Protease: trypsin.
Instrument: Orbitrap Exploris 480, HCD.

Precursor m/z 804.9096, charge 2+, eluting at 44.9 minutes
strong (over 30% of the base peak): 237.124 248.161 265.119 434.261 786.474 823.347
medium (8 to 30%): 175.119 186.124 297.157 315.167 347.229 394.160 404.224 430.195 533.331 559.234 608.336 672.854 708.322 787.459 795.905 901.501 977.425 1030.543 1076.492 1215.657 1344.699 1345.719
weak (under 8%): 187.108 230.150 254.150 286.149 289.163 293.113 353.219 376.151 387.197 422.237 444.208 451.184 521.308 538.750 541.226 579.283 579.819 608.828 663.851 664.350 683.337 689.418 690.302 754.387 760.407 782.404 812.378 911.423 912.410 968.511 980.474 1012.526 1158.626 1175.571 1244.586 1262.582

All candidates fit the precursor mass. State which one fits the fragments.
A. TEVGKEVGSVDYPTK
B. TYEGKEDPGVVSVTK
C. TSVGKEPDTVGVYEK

Option B: TYEGKEDPGVVSVTK.

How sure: high
Fragment annotation:
- 186.12: int(GK)
- 187.11: int(VS)
- 230.15: y2-H2O
- 237.12: a2
- 248.16: y2
- 254.15: int(PGV)
- 265.12: b2
- 293.11: int(YE)
- 297.16: int(EGK-H2O)
- 315.17: int(EGK)
- 347.23: y3
- 353.22: int(PGVV)
- 376.15: b3-H2O
- 394.16: b3
- 430.20: int(GKED)
- 434.26: y4
- 444.21: int(EGKE)
- 451.18: b4
- 533.33: y5
- 538.75: b10++
- 579.28: b5
- 579.82: y11++
- 608.34: y12++
- 663.85: y13-H2O++
- 664.35: y13-NH3++
- 672.85: y13++
- 689.42: y7
- 690.30: b6-H2O
- 708.32: b6
- 754.39: y14++
- 786.47: y8
- 795.91: p-H2O++
- 823.35: b7
- 901.50: y9
- 977.43: b9
- 1012.53: y10-H2O
- 1030.54: y10
- 1076.49: b10
- 1158.63: y11
- 1175.57: b11
- 1215.66: y12
- 1244.59: b12-H2O
- 1262.58: b12
- 1344.70: y13